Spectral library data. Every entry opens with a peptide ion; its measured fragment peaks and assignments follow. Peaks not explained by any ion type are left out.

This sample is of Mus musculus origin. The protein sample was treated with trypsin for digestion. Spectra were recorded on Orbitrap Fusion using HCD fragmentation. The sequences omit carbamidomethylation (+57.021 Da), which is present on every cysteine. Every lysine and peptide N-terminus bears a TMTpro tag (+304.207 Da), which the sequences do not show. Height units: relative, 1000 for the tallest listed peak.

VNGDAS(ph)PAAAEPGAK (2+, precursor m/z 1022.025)
305.215: 228 tag ion
376.291: 96 a1
404.283: 191 b1
451.321: 212 y1
579.376: 69 y3
676.431: 1000 y4
690.374: 328 b4
830.435: 193 b6-98
947.555: 78 y7
973.031: 470 precursor-98^2+
1115.641: 155 y9
1255.699: 112 y11-98
1269.641: 129 b11-98
Conf.: very strong, 99%

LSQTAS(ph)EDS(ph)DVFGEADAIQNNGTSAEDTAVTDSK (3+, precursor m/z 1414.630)
159.077: 60 int(GT)
258.108: 71 int(GEA)
305.215: 81 tag ion
334.140: 81 int(FGE)
418.298: 246 b1
451.319: 259 y1
505.332: 71 b2
538.352: 573 y2
633.389: 152 b3
653.378: 307 y3
734.438: 211 b4
754.427: 1000 y4
805.475: 188 b5
853.494: 438 y5
874.497: 57 b6-98
924.531: 290 y6
962.955: 55 y16-17^2+
1003.542: 110 b7-98
1025.575: 262 y7
1118.570: 97 b8-98
1140.605: 260 y8
1216.536: 55 b8
1269.649: 223 y9
1340.682: 188 y10
1400.594: 88 b10-98
1427.725: 181 y11
1499.666: 132 b11-98
1585.797: 63 y13
1646.717: 84 b12-98
Conf.: very strong, 99%

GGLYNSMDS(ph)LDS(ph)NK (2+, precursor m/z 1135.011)
305.215: 1000 tag ion
419.259: 354 b2
451.323: 859 y1
504.347: 523 a3
532.343: 719 b3
565.364: 447 y2
634.385: 574 y3-98
695.409: 593 b4
749.413: 516 y4-98
809.448: 437 b5
1027.530: 371 b7
1029.497: 470 y6-98
1086.024: 645 precursor-98^2+
1142.545: 887 b8
1211.577: 383 b9-98
1439.687: 337 b11-98
Conf.: very strong, 99%